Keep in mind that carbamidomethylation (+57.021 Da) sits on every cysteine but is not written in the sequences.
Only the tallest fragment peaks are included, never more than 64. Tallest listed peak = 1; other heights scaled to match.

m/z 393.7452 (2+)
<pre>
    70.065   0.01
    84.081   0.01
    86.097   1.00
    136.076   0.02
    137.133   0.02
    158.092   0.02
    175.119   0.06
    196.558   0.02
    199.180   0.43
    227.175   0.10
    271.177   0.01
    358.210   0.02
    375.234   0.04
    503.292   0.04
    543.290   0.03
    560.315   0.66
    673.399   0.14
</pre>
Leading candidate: ILGQSLR
Estimated confidence: tentative, 50%
Competing matches: LLGQSLR (tentative, 50%)
Mass alone cannot separate the I and L versions.
Precursor neutral mass: 785.476 Da
Fragment annotation under the best match: {"imm(L/I)": 86.097, "y5": 560.315, "a2": 199.180, "y6": 673.399, "b2": 227.175, "y1": 175.119, "y3": 375.234, "y4": 503.292, "y5-NH3": 543.290, "y3-NH3": 358.210, "y1-NH3": 158.092, "y2-NH3": 271.177}

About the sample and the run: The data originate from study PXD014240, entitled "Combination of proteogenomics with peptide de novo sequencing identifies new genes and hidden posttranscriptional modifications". Sample source (organism): Sordaria macrospora. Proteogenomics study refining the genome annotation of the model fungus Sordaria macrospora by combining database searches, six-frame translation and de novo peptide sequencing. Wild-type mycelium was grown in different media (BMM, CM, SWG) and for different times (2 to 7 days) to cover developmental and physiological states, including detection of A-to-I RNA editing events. Digest: trypsin.